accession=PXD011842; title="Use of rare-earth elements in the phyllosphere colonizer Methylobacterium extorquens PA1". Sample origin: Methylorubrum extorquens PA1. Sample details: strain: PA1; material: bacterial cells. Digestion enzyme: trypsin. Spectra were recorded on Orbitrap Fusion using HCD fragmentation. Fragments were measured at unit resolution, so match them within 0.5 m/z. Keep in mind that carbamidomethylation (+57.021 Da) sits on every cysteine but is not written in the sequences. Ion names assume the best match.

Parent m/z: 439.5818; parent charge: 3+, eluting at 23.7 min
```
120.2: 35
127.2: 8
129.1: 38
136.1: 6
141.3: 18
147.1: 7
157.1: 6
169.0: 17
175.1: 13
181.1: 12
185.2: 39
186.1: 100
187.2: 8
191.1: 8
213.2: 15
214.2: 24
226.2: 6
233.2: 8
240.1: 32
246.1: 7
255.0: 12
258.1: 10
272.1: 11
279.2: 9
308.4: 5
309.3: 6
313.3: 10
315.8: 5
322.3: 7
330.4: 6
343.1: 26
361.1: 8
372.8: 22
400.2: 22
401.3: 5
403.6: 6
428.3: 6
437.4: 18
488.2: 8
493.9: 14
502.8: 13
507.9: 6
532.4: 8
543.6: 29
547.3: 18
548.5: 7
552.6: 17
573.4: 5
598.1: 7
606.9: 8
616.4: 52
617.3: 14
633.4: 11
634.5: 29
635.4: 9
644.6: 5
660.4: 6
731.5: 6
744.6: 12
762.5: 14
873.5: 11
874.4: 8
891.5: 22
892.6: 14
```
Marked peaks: 120.2 = imm F, 175.1 = y1, 186.1 = a2, 214.2 = b2, 272.1 = y2, 313.3 = b3, 343.1 = y3, 372.8 = y7-H2O++, 400.2 = y4, 401.3 = y4 M+1, 437.4 = y8-H2O++, 493.9 = y9-H2O++, 502.8 = y9++, 547.3 = y5, 548.5 = y5 M+1, 552.6 = y10++, 634.5 = y6, 635.4 = y6 M+1, 762.5 = y7, 873.5 = y8-H2O, 891.5 = y8, 892.6 = y8 M+1
Match: NVVIEKSFGAPR - 99%
Modifications: none
Elemental formula: C59H97N17O17
Calculated mass: 1315.7248 Da
Matched intensity: 48%
Bond coverage: 10 of 11
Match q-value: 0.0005
Order not fixed by the main ion series: N1-V2